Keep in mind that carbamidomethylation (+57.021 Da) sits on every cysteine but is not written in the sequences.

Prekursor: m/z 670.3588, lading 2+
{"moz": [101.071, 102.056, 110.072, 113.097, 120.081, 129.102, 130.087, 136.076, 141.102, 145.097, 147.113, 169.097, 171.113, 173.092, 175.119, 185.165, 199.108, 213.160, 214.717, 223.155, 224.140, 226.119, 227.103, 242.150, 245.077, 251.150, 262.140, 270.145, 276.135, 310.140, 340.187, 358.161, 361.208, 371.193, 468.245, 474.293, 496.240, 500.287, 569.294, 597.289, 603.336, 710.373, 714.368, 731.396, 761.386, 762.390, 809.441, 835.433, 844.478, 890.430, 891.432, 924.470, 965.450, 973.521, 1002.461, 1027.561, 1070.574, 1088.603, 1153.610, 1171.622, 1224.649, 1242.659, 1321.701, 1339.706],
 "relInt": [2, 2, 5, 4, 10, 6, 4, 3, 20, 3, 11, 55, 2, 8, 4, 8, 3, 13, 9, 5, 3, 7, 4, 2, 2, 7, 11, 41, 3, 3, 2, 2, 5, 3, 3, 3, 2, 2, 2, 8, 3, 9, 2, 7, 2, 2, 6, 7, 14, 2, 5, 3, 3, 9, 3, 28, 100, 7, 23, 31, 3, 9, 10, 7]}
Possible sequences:
* PATPEIQEIVDK, 0.99
Precursor mass error: -0.0 ppm
Bonds covered: 11 of 11
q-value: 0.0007
Measured neutral mass: 1338.703 Da
Peaks accounted for:
immonium Q 101.071
immonium E 102.056
y1-H2O 129.102
y1-NH3 130.087
a2 141.102
int AT-CO 145.097
y1 147.113
b2 169.097
int TP-CO 171.113
int AT 173.092
int IV-CO 185.165
int TP 199.108
int IV 213.160
int PE 227.103
a3 242.150
y2 262.140
b3 270.145
int PEI 340.187
y3 361.208
int EIQ 371.193
a5 468.245
y4 474.293
b5 496.240
int PEIQE 597.289
y5 603.336
int PEIQEI 710.373
y6-NH3 714.368
y6 731.396
y7 844.478
y8 973.521
y9 1070.574
y10-H2O 1153.610
y10 1171.622
y11-H2O 1224.649
y11 1242.659
parent 1339.706

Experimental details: Organism: Homo sapiens. Peptides were produced with trypsin as the protease. The data come from Q Exactive HF. The software merged each recognised isotope cluster into one peak at charge 1.